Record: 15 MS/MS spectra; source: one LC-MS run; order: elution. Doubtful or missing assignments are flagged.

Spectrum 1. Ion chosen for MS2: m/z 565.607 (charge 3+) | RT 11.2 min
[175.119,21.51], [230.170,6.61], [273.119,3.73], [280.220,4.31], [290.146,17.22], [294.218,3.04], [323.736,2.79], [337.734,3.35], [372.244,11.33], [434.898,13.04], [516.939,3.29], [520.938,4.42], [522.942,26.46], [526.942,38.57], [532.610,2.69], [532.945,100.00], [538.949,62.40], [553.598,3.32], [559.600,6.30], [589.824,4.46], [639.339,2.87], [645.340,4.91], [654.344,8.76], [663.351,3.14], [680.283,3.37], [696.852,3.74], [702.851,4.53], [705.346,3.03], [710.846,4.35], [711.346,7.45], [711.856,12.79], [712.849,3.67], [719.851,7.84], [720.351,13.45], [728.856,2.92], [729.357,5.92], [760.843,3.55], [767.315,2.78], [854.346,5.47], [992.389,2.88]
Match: (tmt)-K(tmt)SS(ph)SSSSSEDR [90%]; else (tmt)-K(tmt)S(ph)SSSSSSEDR [5%]
Same sequence; the site is what is uncertain.
Share of listed intensity explained: 48%; Bonds covered: 7 of 10
Explained peaks for the first candidate: 175.119 (y(1)), 290.146 (y(2)), 680.283 (y(6)), 767.315 (y(7)), 854.346 (y(8)), 294.218 (b(1)(2+)), 337.734 (b(2)(2+)), 760.843 (b(10)(2+)), 273.119 (y(2)-17), 372.244 (b(3)-98(2+)), 589.824 (b(8)-98(2+)), 654.344 (b(9)-98(2+)), 711.856 (b(10)-98(2+)), 532.945 (precursor-98(3+)), 559.600 (precursor-18(3+)), 230.170 (intact tag)

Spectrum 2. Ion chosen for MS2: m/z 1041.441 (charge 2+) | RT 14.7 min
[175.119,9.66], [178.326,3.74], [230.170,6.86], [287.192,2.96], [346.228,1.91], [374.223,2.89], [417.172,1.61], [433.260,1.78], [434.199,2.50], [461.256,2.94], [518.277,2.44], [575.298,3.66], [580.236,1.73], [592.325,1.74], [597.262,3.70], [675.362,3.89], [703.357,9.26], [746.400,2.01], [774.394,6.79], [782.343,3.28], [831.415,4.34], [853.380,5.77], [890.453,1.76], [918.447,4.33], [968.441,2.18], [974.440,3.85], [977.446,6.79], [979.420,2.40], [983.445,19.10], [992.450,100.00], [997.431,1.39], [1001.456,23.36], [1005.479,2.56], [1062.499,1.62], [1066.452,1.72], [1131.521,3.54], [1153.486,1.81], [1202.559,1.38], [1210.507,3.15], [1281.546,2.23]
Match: (tmt)-GSSGGQAGSSGS(ph)AGQYGSDR [95%]
Share of listed intensity explained: 77%; Bonds covered: 16 of 19; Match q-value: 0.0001
Explained peaks: 175.119 (y(1)), 434.199 (y(4)), 597.262 (y(5)), 782.343 (y(7)), 853.380 (y(8)), 287.192 (b(1)), 374.223 (b(2)), 461.256 (b(3)), 518.277 (b(4)), 575.298 (b(5)), 703.357 (b(6)), 774.394 (b(7)), 831.415 (b(8)), 918.447 (b(9)), 1005.479 (b(10)), 1062.499 (b(11)), 417.172 (y(4)-17), 580.236 (y(5)-17), 979.420 (y(10)-98), 1066.452 (y(11)-98), 1153.486 (y(12)-98), 1210.507 (y(13)-98), 1281.546 (y(14)-98), 1131.521 (b(12)-98), 1202.559 (b(13)-98), 346.228 (a(2)), 433.260 (a(3)), 675.362 (a(6)), 746.400 (a(7)), 890.453 (a(9)), 992.450 (precursor-98(2+)), 230.170 (intact tag)

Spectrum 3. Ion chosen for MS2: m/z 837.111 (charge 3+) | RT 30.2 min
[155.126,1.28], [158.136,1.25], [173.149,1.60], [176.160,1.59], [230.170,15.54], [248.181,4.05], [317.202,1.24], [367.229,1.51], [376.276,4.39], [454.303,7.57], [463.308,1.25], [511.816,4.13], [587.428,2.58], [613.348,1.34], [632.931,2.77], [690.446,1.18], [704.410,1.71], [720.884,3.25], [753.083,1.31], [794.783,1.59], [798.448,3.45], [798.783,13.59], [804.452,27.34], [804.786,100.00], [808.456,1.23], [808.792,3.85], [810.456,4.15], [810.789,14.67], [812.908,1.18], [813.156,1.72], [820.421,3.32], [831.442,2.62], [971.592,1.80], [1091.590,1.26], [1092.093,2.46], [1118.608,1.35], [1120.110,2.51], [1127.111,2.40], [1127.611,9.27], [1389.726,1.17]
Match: (tmt)-K(tmt)SLS(ph)DSESDDSK(tmt)SK(tmt) [70%]; else (tmt)-K(tmt)S(ph)LSDSESDDSK(tmt)SK(tmt) [10%]; else (tmt)-K(tmt)SLSDSES(ph)DDSK(tmt)SK(tmt) [10%]; else (tmt)-K(tmt)SLSDS(ph)ESDDSK(tmt)SK(tmt) [5%]
Same sequence; the site is what is uncertain.
Explained peaks for the first candidate: 376.276 (y(1)), 463.308 (y(2)), 454.303 (y(4)(2+)), 511.816 (y(5)(2+)), 720.884 (y(9)(2+)), 587.428 (b(1)), 812.908 (y(11)-98(2+)), 971.592 (b(5)-98), 1389.726 (b(9)-98), 804.452 (precursor-98(3+)), 831.442 (precursor-17(3+)), 230.170 (intact tag)

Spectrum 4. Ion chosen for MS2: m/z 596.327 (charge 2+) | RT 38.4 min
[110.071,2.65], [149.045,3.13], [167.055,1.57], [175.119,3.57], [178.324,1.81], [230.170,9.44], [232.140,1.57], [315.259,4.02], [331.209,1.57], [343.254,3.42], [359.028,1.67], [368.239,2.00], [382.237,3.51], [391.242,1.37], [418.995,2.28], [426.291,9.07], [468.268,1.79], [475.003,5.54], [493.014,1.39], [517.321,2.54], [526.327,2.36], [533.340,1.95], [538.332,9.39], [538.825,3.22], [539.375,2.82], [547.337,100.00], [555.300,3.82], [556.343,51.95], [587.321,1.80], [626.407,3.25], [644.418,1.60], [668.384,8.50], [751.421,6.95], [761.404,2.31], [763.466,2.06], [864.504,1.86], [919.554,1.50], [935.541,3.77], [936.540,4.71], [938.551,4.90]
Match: (tmt)-IT(ph)ISHVGR [99%]
Share of listed intensity explained: 61%; Bonds covered: 7 of 7; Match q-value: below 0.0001
Explained peaks: 175.119 (y(1)), 232.140 (y(2)), 331.209 (y(3)), 468.268 (y(4)), 555.300 (y(5)), 668.384 (y(6)), 343.254 (b(1)), 751.421 (y(7)-98), 426.291 (b(2)-98), 539.375 (b(3)-98), 626.407 (b(4)-98), 763.466 (b(5)-98), 382.237 (b(5)-98(2+)), 919.554 (b(7)-98), 315.259 (a(1)), 547.337 (precursor-98(2+)), 587.321 (precursor-18(2+)), 110.071 (imm(H)), 230.170 (intact tag)

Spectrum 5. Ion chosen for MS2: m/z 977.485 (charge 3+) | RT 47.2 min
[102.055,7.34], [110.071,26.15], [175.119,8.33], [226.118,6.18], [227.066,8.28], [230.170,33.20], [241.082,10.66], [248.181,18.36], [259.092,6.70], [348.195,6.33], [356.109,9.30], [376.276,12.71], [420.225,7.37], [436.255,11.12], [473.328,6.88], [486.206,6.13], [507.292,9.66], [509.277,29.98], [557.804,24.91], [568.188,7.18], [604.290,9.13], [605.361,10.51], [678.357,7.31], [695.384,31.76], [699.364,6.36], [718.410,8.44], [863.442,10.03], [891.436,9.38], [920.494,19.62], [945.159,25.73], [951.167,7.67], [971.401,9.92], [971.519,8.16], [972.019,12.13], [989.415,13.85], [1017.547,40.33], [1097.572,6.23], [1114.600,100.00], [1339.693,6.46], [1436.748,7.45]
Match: (tmt)-RC(mmts)S(ph)SSLPPIQAPSHPPPQPPTQPR [55%]; else (tmt)-RC(mmts)SS(ph)SLPPIQAPSHPPPQPPTQPR [30%]
Same sequence; the site is what is uncertain.
Explained peaks for the first candidate: 175.119 (y(1)), 695.384 (y(6)), 348.195 (y(6)(2+)), 920.494 (y(8)), 1017.547 (y(9)), 509.277 (y(9)(2+)), 1114.600 (y(10)), 557.804 (y(10)(2+)), 971.519 (y(18)(2+)), 989.415 (b(6)), 678.357 (y(6)-17), 1097.572 (y(10)-17), 604.290 (b(3)-98), 891.436 (b(6)-98), 971.401 (b(6)-18), 486.206 (b(6)-18(2+)), 699.364 (b(11)-98(2+)), 226.118 (int PQ), 420.225 (int PPPQ), 436.255 (int PPIQ), 507.292 (int PPIQA), 110.071 (imm(H)), 230.170 (intact tag), 972.019 (y(18)(2+)+i)

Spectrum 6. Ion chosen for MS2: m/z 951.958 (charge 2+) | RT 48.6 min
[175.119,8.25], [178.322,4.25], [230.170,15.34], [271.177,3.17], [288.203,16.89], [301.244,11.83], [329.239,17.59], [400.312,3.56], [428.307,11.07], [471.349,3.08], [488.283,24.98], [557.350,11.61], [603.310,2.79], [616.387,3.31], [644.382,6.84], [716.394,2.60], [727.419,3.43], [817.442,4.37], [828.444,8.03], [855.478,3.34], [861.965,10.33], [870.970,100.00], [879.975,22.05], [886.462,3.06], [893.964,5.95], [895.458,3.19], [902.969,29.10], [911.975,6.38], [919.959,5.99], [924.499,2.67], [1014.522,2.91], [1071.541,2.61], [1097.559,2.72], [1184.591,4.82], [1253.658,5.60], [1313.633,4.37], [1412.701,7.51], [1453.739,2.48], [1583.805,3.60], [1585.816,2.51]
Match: (tmt)-VVESM(ox)QS(ph)TLDAEIR [95%]
Share of listed intensity explained: 49%; Bonds covered: 10 of 13; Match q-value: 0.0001
Explained peaks: 175.119 (y(1)), 288.203 (y(2)), 488.283 (y(4)), 603.310 (y(5)), 716.394 (y(6)), 817.442 (y(7)), 329.239 (b(1)), 428.307 (b(2)), 557.350 (b(3)), 644.382 (b(4)), 271.177 (y(2)-17), 886.462 (y(8)-98), 1014.522 (y(9)-98), 727.419 (b(5)-64), 855.478 (b(6)-64), 301.244 (a(1)), 400.312 (a(2)), 616.387 (a(4)), 902.969 (precursor-98(2+)), 919.959 (precursor-64(2+)), 230.170 (intact tag)

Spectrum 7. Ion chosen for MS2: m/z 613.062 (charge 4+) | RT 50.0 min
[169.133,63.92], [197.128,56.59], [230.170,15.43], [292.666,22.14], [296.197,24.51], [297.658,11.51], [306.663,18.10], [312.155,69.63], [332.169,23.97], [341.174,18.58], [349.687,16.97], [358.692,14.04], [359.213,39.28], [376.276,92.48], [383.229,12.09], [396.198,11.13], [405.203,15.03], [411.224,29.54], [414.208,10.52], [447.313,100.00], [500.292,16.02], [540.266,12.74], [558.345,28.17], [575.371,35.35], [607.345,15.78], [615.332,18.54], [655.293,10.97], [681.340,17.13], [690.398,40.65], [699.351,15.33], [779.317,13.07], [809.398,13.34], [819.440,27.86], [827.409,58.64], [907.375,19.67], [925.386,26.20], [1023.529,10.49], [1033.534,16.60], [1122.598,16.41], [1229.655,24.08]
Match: (tmt)-EPS(ph)SSQPVVPVDVEDQAK(tmt) [75%]; else (tmt)-EPSS(ph)SQPVVPVDVEDQAK(tmt) [20%]
Same sequence; the site is what is uncertain.
Explained peaks for the first candidate: 376.276 (y(1)), 447.313 (y(2)), 575.371 (y(3)), 690.398 (y(4)), 819.440 (y(5)), 1033.534 (y(7)), 1229.655 (y(9)), 615.332 (y(9)(2+)), 359.213 (b(1)), 925.386 (b(6)), 558.345 (y(3)-17), 699.351 (b(5)-98), 779.317 (b(5)-18), 827.409 (b(6)-98), 907.375 (b(6)-18), 1023.529 (b(8)-98), 1122.598 (b(9)-98), 169.133 (int PV-28), 197.128 (int PV), 296.197 (int PVV), 312.155 (int PVD), 411.224 (int VPVD), 540.266 (int PVDVE), 607.345 (int PVVPVD), 655.293 (int PVDVED), 230.170 (intact tag)

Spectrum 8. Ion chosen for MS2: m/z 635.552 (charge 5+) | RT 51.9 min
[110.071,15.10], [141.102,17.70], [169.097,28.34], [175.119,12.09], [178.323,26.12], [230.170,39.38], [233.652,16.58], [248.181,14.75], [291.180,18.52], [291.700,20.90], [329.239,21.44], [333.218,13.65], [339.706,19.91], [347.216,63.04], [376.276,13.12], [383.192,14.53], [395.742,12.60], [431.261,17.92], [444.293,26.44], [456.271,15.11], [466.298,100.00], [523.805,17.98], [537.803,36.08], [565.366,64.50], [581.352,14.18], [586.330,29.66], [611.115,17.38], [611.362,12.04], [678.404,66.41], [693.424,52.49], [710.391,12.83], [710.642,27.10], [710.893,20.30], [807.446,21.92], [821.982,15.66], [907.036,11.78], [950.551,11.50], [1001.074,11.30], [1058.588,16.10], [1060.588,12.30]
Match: (tmt)-VHVQPAVDTSGIK(tmt)VS(ph)GPGVEPHGVLR [95%]
Share of listed intensity explained: 72%; Bonds covered: 12 of 25
Explained peaks: 175.119 (y(1)), 444.293 (y(4)), 581.352 (y(5)), 291.180 (y(5)(2+)), 678.404 (y(6)), 339.706 (y(6)(2+)), 807.446 (y(7)), 1060.588 (y(10)), 329.239 (b(1)), 466.298 (b(2)), 233.652 (b(2)(2+)), 565.366 (b(3)), 693.424 (b(4)), 347.216 (b(4)(2+)), 395.742 (b(5)(2+)), 431.261 (b(6)(2+)), 821.982 (y(14)-98(2+)), 907.036 (y(16)-98(2+)), 950.551 (y(17)-98(2+)), 1001.074 (y(18)-98(2+)), 1058.588 (b(8)-17), 141.102 (int PA-28), 169.097 (int PA), 383.192 (int PAVD), 110.071 (imm(H)), 230.170 (intact tag)

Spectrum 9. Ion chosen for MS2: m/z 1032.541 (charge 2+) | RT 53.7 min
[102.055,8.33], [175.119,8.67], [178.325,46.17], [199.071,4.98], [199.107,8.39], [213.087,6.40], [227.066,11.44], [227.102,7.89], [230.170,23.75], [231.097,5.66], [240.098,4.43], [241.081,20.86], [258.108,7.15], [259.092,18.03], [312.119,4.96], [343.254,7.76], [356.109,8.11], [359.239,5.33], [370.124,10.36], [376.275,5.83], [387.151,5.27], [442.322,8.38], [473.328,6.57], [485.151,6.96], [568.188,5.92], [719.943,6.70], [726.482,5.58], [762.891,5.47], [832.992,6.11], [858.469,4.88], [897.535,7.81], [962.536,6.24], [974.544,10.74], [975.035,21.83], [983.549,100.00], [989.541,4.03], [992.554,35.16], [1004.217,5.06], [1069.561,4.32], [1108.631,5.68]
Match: (tmt)-LVPSRDQT(ph)LQEELAR [90%]
Share of listed intensity explained: 40%; Bonds covered: 6 of 14; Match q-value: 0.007
Explained peaks: 175.119 (y(1)), 359.239 (y(3)), 858.469 (y(7)), 343.254 (b(1)), 442.322 (b(2)), 897.535 (b(6)), 1069.561 (y(9)-98), 762.891 (y(13)-98(2+)), 1108.631 (b(8)-98), 983.549 (precursor-98(2+)), 387.151 (int QEE), 102.055 (imm(E)), 230.170 (intact tag)

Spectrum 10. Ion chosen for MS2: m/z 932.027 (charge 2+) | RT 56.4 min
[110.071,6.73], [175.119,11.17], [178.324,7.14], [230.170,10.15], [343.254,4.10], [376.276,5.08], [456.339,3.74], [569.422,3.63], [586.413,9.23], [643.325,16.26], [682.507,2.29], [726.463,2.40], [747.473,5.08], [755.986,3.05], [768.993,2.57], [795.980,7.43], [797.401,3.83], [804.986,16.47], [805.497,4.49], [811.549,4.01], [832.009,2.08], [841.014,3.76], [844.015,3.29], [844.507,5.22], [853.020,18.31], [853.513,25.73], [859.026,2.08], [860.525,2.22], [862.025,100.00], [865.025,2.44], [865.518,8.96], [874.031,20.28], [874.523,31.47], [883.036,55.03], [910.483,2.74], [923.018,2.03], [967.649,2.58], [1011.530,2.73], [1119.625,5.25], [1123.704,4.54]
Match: (tmt)-LLLLERSS(ph)PVRDR [75%]; else (tmt)-LLLLERS(ph)SPVRDR [25%]
Same sequence; the site is what is uncertain.
Explained peaks for the first candidate: 175.119 (y(1)), 343.254 (b(1)), 456.339 (b(2)), 569.422 (b(3)), 682.507 (b(4)), 811.549 (b(5)), 967.649 (b(6)), 1123.704 (b(8)-98), 795.980 (b(12)-98(2+)), 883.036 (precursor-98(2+)), 923.018 (precursor-18(2+)), 230.170 (intact tag)

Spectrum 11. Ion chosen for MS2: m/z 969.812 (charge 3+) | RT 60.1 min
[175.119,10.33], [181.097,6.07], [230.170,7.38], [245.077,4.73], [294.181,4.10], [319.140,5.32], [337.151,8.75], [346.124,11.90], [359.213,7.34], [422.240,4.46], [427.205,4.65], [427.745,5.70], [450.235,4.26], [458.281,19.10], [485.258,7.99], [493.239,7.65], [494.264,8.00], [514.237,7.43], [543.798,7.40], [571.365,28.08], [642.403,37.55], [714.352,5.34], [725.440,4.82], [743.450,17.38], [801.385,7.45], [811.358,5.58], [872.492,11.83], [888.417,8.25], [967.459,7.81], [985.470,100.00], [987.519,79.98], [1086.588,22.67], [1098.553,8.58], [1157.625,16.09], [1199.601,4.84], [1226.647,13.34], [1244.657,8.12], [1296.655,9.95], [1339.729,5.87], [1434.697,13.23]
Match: (tmt)-EVIATEDVASLSS(ph)PTLPSSSLSHDR [75%]; else (tmt)-EVIATEDVASLS(ph)SPTLPSSSLSHDR [20%]
Same sequence; the site is what is uncertain.
Explained peaks for the first candidate: 175.119 (y(1)), 427.205 (y(3)), 514.237 (y(4)), 714.352 (y(6)), 801.385 (y(7)), 888.417 (y(8)), 985.470 (y(9)), 493.239 (y(9)(2+)), 1098.553 (y(10)), 1199.601 (y(11)), 1296.655 (y(12)), 359.213 (b(1)), 458.281 (b(2)), 571.365 (b(3)), 642.403 (b(4)), 743.450 (b(5)), 872.492 (b(6)), 987.519 (b(7)), 1086.588 (b(8)), 1157.625 (b(9)), 1244.657 (b(10)), 967.459 (y(9)-18), 725.440 (b(5)-18), 1226.647 (b(10)-18), 1339.729 (b(11)-18), 245.077 (int ED), 346.124 (int TED), 230.170 (intact tag)

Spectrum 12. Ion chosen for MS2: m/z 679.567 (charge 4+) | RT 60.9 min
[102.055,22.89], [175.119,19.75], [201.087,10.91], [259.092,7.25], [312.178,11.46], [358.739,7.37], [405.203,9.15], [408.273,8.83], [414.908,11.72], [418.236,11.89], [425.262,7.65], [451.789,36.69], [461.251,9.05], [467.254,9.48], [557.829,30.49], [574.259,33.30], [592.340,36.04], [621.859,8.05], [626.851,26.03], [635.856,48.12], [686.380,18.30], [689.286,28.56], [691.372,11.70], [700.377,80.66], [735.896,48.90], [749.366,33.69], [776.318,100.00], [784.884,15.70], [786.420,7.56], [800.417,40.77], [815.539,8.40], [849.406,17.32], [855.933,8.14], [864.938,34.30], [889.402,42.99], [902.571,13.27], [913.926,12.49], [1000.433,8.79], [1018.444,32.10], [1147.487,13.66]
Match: (tmt)-K(tmt)EVSPDS(ph)SEAEELSDC(mmts)LHR [75%]; else (tmt)-K(tmt)EVSPDSS(ph)EAEELSDC(mmts)LHR [20%]
Same sequence; the site is what is uncertain.
Explained peaks for the first candidate: 175.119 (y(1)), 312.178 (y(2)), 425.262 (y(3)), 574.259 (y(4)), 689.286 (y(5)), 776.318 (y(6)), 889.402 (y(7)), 1018.444 (y(8)), 1147.487 (y(9)), 358.739 (b(2)(2+)), 815.539 (b(3)), 408.273 (b(3)(2+)), 902.571 (b(4)), 451.789 (b(4)(2+)), 557.829 (b(6)(2+)), 749.366 (b(9)(2+)), 784.884 (b(10)(2+)), 849.406 (b(11)(2+)), 913.926 (b(12)(2+)), 1000.433 (y(8)-18), 592.340 (b(7)-98(2+)), 635.856 (b(8)-98(2+)), 700.377 (b(9)-98(2+)), 735.896 (b(10)-98(2+)), 800.417 (b(11)-98(2+)), 864.938 (b(12)-98(2+)), 201.087 (int EA), 259.092 (int EE), 102.055 (imm(E))

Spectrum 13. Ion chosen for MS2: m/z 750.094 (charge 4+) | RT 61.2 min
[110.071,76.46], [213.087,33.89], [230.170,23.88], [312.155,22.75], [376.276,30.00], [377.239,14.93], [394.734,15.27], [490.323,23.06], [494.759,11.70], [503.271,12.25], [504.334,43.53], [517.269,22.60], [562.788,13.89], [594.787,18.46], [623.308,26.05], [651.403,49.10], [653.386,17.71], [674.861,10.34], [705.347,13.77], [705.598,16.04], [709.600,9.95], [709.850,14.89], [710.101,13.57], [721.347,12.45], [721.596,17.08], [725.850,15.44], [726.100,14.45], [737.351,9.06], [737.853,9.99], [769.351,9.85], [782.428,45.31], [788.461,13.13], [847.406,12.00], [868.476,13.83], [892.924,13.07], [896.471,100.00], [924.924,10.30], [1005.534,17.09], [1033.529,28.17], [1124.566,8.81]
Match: (tmt)-FIYENHPDVFSDS(ph)SM(ox)DHFQK(tmt) [45%]; else (tmt)-FIYENHPDVFSDSS(ph)M(ox)DHFQK(tmt) [45%]; else (tmt)-FIYENHPDVFS(ph)DSSM(ox)DHFQK(tmt) [10%]
Same sequence; the site is what is uncertain.
Explained peaks for the first candidate: 376.276 (y(1)), 504.334 (y(2)), 651.403 (y(3)), 788.461 (y(4)), 394.734 (y(4)(2+)), 377.239 (b(1)), 490.323 (b(2)), 653.386 (b(3)), 782.428 (b(4)), 896.471 (b(5)), 1033.529 (b(6)), 517.269 (b(6)(2+)), 623.308 (b(8)(2+)), 847.406 (b(12)(2+)), 868.476 (a(5)), 1005.534 (a(6)), 213.087 (int PD), 312.155 (int PDV), 110.071 (imm(H)), 230.170 (intact tag)

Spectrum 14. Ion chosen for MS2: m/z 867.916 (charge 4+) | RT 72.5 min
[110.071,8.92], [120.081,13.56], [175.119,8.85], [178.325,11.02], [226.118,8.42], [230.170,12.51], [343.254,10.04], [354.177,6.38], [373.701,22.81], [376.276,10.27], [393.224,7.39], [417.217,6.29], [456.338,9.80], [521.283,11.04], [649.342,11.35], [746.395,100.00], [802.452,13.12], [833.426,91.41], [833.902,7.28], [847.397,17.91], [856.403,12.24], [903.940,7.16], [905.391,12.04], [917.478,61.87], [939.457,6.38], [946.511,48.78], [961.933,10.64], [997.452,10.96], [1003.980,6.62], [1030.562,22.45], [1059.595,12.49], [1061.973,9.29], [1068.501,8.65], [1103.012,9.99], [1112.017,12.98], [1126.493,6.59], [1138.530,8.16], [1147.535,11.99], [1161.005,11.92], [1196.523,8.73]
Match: (tmt)-LLGSSDDLSS(ph)DSEGHIAEESALLSPQQAFR [35%]; else (tmt)-LLGSSDDLSSDS(ph)EGHIAEESALLSPQQAFR [35%]; else (tmt)-LLGSSDDLS(ph)SDSEGHIAEESALLSPQQAFR [25%]
Same sequence; the site is what is uncertain.
Explained peaks for the first candidate: 175.119 (y(1)), 393.224 (y(3)), 521.283 (y(4)), 649.342 (y(5)), 746.395 (y(6)), 373.701 (y(6)(2+)), 833.426 (y(7)), 417.217 (y(7)(2+)), 946.511 (y(8)), 1059.595 (y(9)), 343.254 (b(1)), 456.338 (b(2)), 802.452 (b(6)), 917.478 (b(7)), 1030.562 (b(8)), 905.391 (b(15)(2+)), 961.933 (b(16)(2+)), 997.452 (b(17)(2+)), 1061.973 (b(18)(2+)), 1126.493 (b(19)(2+)), 856.403 (b(15)-98(2+)), 1161.005 (b(20)-18(2+)), 1196.523 (b(21)-18(2+)), 226.118 (int PQ), 354.177 (int PQQ), 110.071 (imm(H)), 120.081 (imm(F)), 230.170 (intact tag)

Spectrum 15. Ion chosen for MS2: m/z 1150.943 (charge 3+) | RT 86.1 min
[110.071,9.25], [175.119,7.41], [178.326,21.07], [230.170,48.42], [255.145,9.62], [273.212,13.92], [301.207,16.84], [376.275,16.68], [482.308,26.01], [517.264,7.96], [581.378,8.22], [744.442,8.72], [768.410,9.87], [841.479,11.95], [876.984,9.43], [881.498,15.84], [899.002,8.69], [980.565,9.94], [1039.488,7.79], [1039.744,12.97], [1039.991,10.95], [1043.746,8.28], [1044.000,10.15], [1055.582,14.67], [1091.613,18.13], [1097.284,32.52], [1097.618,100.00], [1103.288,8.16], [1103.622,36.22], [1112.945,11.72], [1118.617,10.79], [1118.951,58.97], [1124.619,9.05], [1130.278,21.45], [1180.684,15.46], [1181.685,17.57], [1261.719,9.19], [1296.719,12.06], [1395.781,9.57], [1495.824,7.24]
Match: (tmt)-AM(ox)S(ph)LSDALK(tmt)GVTDNVVDTVVHYVPLPR [75%]; else (tmt)-AM(ox)SLS(ph)DALK(tmt)GVTDNVVDTVVHYVPLPR [15%]
Same sequence; the site is what is uncertain.
Explained peaks for the first candidate: 175.119 (y(1)), 482.308 (y(4)), 581.378 (y(5)), 744.442 (y(6)), 881.498 (y(7)), 980.565 (y(8)), 1180.684 (y(10)), 301.207 (b(1)), 255.145 (y(2)-17), 517.264 (b(3)-98), 273.212 (a(1)), 110.071 (imm(H)), 230.170 (intact tag), 1181.685 (y(10)+i)

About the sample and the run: Organism: Mus musculus. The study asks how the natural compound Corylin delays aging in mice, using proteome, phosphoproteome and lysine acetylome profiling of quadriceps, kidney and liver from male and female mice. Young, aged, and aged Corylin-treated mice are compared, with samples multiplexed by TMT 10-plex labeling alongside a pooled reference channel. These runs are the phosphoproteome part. Proteins were cut into peptides with trypsin. The instrument was Orbitrap Fusion Lumos.